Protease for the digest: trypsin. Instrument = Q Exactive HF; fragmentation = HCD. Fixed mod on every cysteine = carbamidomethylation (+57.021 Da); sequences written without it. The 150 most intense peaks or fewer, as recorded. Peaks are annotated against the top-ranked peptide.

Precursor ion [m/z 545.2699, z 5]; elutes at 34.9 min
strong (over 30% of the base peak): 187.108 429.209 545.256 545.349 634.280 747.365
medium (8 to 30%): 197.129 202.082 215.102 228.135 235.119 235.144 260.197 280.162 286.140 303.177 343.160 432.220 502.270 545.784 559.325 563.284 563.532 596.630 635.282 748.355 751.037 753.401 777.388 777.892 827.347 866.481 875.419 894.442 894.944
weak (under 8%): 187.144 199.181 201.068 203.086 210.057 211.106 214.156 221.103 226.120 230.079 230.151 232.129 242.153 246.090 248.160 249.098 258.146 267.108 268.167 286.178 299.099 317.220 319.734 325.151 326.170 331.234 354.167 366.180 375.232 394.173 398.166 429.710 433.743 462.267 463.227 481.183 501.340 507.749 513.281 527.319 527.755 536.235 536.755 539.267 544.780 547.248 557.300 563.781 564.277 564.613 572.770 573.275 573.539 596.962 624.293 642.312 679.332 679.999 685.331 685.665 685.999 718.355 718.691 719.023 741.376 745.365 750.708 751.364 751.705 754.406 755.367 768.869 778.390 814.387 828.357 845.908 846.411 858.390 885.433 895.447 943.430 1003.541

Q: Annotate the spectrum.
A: 228.135 = b3, 280.162 = y5^2, 286.140 = internal PST, 326.170 = internal PVE, 366.180 = internal VEH, 375.232 = y3, 433.743 = y8^2, 462.267 = y4, 463.227 = internal PVEH, 502.270 = y9^2, 507.749 = b10-18^2, 557.300 = y10-18^2, 559.325 = y5, 564.277 = y16^3, 564.613 = y16^3 13C, 596.630 = y17^3, 596.962 = y17^3 13C, 642.312 = b13^2, 685.331 = y19^3, 685.665 = y19^3 13C, 685.999 = y19^3 13C2, 718.355 = y20^3, 718.691 = y20^3 13C, 719.023 = y20^3 13C2, 750.708 = y21^3, 751.037 = y21^3 13C, 753.401 = y7, 754.406 = y7 13C, 768.869 = y15-17^2, 777.388 = y15^2, 777.892 = y15^2 13C, 778.390 = y15^2 13C2, 845.908 = y16^2, 846.411 = y16^2 13C, 866.481 = y8, 885.433 = y17-18^2, 894.442 = y17^2, 894.944 = y17^2 13C, 895.447 = y17^2 13C2, 1003.541 = y9

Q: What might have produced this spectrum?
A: GVAMNPVEHPHGGGNHQHIGHPSTVR
Est. probability: 0.99